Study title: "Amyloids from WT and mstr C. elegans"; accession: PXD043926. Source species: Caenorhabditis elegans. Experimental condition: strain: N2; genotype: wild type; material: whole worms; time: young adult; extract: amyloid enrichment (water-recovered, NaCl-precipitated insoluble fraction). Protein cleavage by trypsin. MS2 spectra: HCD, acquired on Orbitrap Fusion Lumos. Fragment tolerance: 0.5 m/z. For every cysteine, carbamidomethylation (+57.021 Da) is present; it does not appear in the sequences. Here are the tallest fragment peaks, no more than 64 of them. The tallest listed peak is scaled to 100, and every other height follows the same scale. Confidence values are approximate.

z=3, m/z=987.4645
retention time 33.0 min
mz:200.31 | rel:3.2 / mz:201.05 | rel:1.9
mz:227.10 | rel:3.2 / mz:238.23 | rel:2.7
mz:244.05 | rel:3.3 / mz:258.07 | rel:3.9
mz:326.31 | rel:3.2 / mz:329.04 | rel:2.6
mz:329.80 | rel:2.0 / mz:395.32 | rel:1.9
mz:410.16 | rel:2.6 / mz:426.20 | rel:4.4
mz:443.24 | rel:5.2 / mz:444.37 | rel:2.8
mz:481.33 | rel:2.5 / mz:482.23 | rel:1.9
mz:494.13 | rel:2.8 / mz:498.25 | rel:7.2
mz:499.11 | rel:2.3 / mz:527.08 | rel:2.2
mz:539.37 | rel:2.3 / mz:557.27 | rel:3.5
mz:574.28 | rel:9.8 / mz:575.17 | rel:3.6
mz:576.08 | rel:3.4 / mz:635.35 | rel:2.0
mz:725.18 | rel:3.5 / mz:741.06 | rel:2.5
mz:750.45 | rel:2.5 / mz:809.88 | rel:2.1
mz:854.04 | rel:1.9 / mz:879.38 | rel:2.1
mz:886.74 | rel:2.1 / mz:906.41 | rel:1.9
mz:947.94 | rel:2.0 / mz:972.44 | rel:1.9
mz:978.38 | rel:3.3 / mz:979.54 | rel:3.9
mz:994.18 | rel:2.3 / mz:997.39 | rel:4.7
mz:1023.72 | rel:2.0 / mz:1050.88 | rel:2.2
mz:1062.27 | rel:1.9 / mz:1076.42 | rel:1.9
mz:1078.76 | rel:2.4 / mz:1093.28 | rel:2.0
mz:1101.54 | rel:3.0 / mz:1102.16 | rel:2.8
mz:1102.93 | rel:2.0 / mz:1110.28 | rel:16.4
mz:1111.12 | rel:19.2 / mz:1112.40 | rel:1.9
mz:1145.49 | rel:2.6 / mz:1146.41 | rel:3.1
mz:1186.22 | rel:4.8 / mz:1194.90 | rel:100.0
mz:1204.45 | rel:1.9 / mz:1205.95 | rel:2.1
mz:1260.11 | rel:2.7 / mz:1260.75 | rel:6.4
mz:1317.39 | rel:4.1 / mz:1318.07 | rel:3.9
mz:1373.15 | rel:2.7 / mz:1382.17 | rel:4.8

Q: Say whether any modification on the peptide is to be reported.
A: No, nothing to report.

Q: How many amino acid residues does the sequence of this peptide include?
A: Residues: 26.

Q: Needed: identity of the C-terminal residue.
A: Lysine (K)

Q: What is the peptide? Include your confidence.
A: AQENMPAPEVFEGINQQVVEDACKEK
Estimated confidence: 99%

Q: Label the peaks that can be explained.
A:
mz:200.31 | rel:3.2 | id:b2 / mz:201.05 | rel:1.9 | id:none
mz:227.10 | rel:3.2 | id:none / mz:238.23 | rel:2.7 | id:none
mz:244.05 | rel:3.3 | id:none / mz:258.07 | rel:3.9 | id:none
mz:326.31 | rel:3.2 | id:none / mz:329.04 | rel:2.6 | id:b3
mz:329.80 | rel:2.0 | id:none / mz:395.32 | rel:1.9 | id:none
mz:410.16 | rel:2.6 | id:none / mz:426.20 | rel:4.4 | id:b4-NH3
mz:443.24 | rel:5.2 | id:b4 / mz:444.37 | rel:2.8 | id:none
mz:481.33 | rel:2.5 | id:none / mz:482.23 | rel:1.9 | id:none
mz:494.13 | rel:2.8 | id:none / mz:498.25 | rel:7.2 | id:none
mz:499.11 | rel:2.3 | id:none / mz:527.08 | rel:2.2 | id:none
mz:539.37 | rel:2.3 | id:none / mz:557.27 | rel:3.5 | id:b5-NH3
mz:574.28 | rel:9.8 | id:b5 / mz:575.17 | rel:3.6 | id:b5 iso1
mz:576.08 | rel:3.4 | id:none / mz:635.35 | rel:2.0 | id:y5
mz:725.18 | rel:3.5 | id:none / mz:741.06 | rel:2.5 | id:none
mz:750.45 | rel:2.5 | id:y6 / mz:809.88 | rel:2.1 | id:none
mz:854.04 | rel:1.9 | id:none / mz:879.38 | rel:2.1 | id:y7
mz:886.74 | rel:2.1 | id:none / mz:906.41 | rel:1.9 | id:none
mz:947.94 | rel:2.0 | id:none / mz:972.44 | rel:1.9 | id:none
mz:978.38 | rel:3.3 | id:y8 / mz:979.54 | rel:3.9 | id:none
mz:994.18 | rel:2.3 | id:none / mz:997.39 | rel:4.7 | id:none
mz:1023.72 | rel:2.0 | id:none / mz:1050.88 | rel:2.2 | id:none
mz:1062.27 | rel:1.9 | id:none / mz:1076.42 | rel:1.9 | id:none
mz:1078.76 | rel:2.4 | id:none / mz:1093.28 | rel:2.0 | id:none
mz:1101.54 | rel:3.0 | id:none / mz:1102.16 | rel:2.8 | id:none
mz:1102.93 | rel:2.0 | id:none / mz:1110.28 | rel:16.4 | id:y19(2+)
mz:1111.12 | rel:19.2 | id:none / mz:1112.40 | rel:1.9 | id:none
mz:1145.49 | rel:2.6 | id:none / mz:1146.41 | rel:3.1 | id:none
mz:1186.22 | rel:4.8 | id:none / mz:1194.90 | rel:100.0 | id:none
mz:1204.45 | rel:1.9 | id:none / mz:1205.95 | rel:2.1 | id:none
mz:1260.11 | rel:2.7 | id:none / mz:1260.75 | rel:6.4 | id:none
mz:1317.39 | rel:4.1 | id:none / mz:1318.07 | rel:3.9 | id:none
mz:1373.15 | rel:2.7 | id:none / mz:1382.17 | rel:4.8 | id:none